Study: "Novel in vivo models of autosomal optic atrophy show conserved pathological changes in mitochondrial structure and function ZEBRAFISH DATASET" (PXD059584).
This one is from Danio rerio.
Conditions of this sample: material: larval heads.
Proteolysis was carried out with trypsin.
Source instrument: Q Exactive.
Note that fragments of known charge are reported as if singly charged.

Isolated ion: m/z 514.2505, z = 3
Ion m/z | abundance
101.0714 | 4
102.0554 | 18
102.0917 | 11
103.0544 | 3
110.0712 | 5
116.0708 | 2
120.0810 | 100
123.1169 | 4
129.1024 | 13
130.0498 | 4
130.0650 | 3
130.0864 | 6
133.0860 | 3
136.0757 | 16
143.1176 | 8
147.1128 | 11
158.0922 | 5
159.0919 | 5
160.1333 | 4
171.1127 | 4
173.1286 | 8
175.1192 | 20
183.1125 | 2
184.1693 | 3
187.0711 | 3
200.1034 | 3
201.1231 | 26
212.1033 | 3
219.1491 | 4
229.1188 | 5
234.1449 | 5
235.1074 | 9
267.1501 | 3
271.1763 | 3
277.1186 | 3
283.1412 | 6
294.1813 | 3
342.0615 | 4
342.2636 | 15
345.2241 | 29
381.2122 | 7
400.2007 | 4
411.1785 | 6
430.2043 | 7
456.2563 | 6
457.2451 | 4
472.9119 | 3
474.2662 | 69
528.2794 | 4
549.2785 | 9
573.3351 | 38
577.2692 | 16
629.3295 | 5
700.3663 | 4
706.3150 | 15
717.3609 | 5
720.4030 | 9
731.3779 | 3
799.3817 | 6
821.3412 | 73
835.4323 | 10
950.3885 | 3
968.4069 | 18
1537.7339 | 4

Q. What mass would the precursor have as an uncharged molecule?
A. 1539.730 Da = 3 × (m/z − 1.00728).

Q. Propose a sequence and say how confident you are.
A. DRGTFEDFVEGLR
Estimated probability: 99%
Runners-up: -

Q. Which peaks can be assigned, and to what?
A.
imm. E 102.0554
imm. F 120.0810
internal-GL-CO 143.1176
y1-NH3 158.0922
internal-GL 171.1127
y1 175.1192
internal-EG 187.0711
internal-VE-CO 201.1231
internal-VE 229.1188
y2-NH3 271.1763
internal-FE 277.1186
y3 345.2241
b7^2 411.1785
b4 430.2043
y4-H2O 456.2563
y4-NH3 457.2451
y4 474.2662
a5 549.2785
y5 573.3351
b5 577.2692
b6 706.3150
y6 720.4030
b7 821.3412
y7 835.4323
b8 968.4069